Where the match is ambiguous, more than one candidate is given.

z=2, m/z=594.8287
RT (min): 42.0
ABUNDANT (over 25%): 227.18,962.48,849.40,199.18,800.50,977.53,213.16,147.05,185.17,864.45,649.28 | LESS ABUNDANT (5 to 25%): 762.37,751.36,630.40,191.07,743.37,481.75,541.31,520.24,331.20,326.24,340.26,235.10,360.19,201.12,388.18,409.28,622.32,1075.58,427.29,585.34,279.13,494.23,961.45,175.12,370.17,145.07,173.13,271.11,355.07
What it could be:
* ILISLESEER (99%)
Modified residues: none
Calculated mass: 1187.6398 Da
Mass error: +2.6 ppm
Bond coverage: 7 of 9
Protein match: Dystrophin (DMD, P11532)
Taxon: Homo sapiens
Assignments: 227.18 is b2, 962.48 is y8, 849.40 is y7, 199.18 is a2, 649.28 is y5, 762.37 is y6, 481.75 is y8++, 520.24 is y4, 340.26 is b3, 201.12 is int. IS, 409.28 is b4-H2O, 1075.58 is y9, 427.29 is b4, 175.12 is y1, 173.13 is int. IS-CO

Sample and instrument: organism=Homo sapiens. Fragmentation technique: HCD.